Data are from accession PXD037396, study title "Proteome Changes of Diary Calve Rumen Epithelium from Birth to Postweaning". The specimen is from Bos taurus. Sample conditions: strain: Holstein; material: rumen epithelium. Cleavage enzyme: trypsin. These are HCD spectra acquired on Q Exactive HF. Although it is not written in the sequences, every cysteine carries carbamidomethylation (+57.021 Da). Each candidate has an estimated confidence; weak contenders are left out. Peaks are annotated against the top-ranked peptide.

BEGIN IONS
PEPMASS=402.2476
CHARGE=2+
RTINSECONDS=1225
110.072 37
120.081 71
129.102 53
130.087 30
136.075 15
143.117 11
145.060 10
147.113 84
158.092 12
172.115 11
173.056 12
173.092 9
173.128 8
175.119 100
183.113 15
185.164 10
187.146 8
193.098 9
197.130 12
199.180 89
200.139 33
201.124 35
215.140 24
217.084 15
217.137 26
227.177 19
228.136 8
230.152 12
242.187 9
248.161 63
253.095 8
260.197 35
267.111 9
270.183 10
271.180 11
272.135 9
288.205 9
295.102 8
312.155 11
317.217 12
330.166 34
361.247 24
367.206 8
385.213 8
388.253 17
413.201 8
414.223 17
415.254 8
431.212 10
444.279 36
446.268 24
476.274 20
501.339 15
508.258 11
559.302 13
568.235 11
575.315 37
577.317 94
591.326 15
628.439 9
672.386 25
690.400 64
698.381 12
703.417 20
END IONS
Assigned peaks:
  147.113 y1
  260.197 y2
  361.247 y3
  577.317 y5
  690.400 y6
  227.177 b2
  129.102 y1-H2O
  130.087 y1-NH3
  242.187 y2-H2O
  559.302 y5-H2O
  672.386 y6-H2O
  199.180 a2
  312.155 internal LES-H2O
  330.166 internal LES
  431.212 internal LEST
Matches:
* ILESTLK - 75%
Precursor neutral mass: 802.481 Da